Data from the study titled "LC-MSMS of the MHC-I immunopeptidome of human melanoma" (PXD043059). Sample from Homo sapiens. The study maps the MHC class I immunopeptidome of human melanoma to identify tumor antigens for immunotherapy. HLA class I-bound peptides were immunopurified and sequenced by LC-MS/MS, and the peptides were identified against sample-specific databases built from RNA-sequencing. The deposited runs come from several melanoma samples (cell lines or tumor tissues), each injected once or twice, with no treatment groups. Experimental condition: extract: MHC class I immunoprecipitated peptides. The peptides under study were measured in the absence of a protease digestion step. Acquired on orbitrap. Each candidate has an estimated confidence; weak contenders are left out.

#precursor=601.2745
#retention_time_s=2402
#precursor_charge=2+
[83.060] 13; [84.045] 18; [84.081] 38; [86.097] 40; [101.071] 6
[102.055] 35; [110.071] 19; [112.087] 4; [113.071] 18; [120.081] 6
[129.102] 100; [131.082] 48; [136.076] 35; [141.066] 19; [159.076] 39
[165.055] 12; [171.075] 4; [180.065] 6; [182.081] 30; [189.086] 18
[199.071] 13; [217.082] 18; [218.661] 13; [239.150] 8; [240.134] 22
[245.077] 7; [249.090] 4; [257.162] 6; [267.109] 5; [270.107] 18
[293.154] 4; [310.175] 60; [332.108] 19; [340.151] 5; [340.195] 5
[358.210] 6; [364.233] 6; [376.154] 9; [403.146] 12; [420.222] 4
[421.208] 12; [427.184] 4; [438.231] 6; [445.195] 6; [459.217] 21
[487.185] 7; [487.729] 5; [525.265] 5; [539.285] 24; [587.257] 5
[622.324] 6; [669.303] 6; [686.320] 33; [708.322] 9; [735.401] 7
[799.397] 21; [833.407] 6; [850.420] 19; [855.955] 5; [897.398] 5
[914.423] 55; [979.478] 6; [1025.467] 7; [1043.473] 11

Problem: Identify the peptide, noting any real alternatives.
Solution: ASEDLM[Oxidation]TQKY
Estimated probability: 0.99
Could also be: none found

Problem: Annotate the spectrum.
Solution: 84.05 (imm. E-H2O), 84.08 (imm. K-NH3), 86.10 (imm. L/I), 101.07 (imm. Q), 102.06 (imm. E), 131.08 (a2), 136.08 (imm. Y), 141.07 (b2-H2O), 159.08 (b2), 182.08 (y1), 189.09 (SE-CO internal), 199.07 (SE-H2O internal), 217.08 (SE internal), 245.08 (ED internal), 249.09 (M[Oxidation]T internal), 257.16 (QK internal), 270.11 (b3-H2O), 293.15 (y2-NH3), 310.18 (y2), 332.11 (SED internal), 340.20 (TQK-H2O internal), 358.21 (TQK internal), 376.15 (DLM[Oxidation] internal), 403.15 (b4), 420.22 (y3-H2O), 421.21 (y3-NH3), 438.23 (y3), 445.20 (SEDL internal), 539.29 (y4), 669.30 (y5-NH3), 686.32 (y5), 735.40 (y6-CH4SO), 799.40 (y6), 897.40 (y7-NH3), 914.42 (y7), 1025.47 (y8-H2O), 1043.47 (y8)